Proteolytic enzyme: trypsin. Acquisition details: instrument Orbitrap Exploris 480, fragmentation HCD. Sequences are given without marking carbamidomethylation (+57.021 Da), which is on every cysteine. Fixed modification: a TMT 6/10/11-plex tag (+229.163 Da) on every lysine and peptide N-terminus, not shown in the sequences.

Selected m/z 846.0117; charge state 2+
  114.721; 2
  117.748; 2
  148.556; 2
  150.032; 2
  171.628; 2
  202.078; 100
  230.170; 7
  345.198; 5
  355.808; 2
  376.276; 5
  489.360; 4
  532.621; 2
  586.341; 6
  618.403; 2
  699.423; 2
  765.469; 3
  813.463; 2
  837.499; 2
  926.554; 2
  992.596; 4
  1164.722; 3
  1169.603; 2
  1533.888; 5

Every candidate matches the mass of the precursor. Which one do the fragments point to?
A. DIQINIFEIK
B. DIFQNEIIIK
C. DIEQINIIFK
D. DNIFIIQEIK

DIQINIFEIK, listed as A.

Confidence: confident, 99%
Peak labels: [(230.170, "cleaved tag"), (586.341, "b(3)"), (345.198, "b(1)"), (376.276, "y(1)"), (992.596, "y(6)"), (489.360, "y(2)"), (765.469, "y(4)"), (699.423, "b(4)"), (837.499, "prec-NH3^2"), (926.554, "b(6)"), (813.463, "b(5)"), (618.403, "y(3)")]